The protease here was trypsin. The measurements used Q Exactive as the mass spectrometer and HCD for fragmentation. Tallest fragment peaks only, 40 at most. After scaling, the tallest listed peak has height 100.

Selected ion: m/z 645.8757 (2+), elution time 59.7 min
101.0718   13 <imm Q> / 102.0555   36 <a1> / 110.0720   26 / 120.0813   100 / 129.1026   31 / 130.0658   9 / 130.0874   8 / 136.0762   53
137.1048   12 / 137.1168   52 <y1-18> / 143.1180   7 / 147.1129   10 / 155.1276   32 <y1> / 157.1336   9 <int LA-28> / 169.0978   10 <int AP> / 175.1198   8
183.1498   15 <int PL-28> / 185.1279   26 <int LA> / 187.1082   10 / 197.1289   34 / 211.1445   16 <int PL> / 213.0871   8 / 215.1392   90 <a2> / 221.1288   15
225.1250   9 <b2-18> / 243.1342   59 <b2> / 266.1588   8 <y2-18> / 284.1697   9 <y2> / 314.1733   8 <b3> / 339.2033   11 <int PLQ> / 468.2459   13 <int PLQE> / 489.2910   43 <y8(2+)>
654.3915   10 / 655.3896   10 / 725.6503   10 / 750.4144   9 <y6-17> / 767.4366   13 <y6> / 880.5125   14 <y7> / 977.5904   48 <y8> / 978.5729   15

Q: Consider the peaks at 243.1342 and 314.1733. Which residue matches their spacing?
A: The gap comes to 71.0391. The residue that fits is alanine (A), residue mass 71.0371.

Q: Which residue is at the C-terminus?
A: Residue: lysine (K).

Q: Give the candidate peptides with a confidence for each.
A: {"ELAPLQELIEK(+8)": 0.99}